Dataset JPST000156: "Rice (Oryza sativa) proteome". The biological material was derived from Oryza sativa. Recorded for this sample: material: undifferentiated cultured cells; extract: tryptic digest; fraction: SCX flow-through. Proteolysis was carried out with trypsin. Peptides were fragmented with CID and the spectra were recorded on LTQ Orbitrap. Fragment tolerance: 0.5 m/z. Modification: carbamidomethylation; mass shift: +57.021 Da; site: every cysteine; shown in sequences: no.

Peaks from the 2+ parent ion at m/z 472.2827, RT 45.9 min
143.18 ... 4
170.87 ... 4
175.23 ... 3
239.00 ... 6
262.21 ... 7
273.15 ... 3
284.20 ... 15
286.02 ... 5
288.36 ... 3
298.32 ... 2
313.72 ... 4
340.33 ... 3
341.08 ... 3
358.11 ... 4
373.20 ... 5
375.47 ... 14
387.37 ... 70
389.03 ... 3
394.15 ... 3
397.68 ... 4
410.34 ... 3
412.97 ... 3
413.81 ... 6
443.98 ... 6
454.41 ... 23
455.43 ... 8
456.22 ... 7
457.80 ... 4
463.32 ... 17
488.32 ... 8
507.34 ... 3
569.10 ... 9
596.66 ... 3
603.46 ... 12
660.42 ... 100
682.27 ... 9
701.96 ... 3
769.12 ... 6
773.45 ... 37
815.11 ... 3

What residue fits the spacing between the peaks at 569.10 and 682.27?
The observed gap, 113.17, agrees with the residue mass of leucine or isoleucine (L/I), 113.08.

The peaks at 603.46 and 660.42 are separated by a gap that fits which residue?
The gap amounts to 56.96; the matching residue is glycine (G) at residue mass 57.02.

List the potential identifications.
- GLIGDIISR, 99%

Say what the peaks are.
660.42 is y_6 | 387.37 is y_7^2 | 773.45 is y_7 | 463.32 is precursor-H2O^2 | 284.20 is b_3 | 375.47 is y_3 | 603.46 is y_5 | 682.27 is b_7 | 569.10 is b_6 | 488.32 is y_4 | 262.21 is y_2 | 358.11 is y_3-NH3 | 143.18 is a_2 | 175.23 is y_1

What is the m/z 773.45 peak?
The peak at m/z 773.45 is assigned to y_7, which represents the last 7 residues (IGDIISR), charge 1+.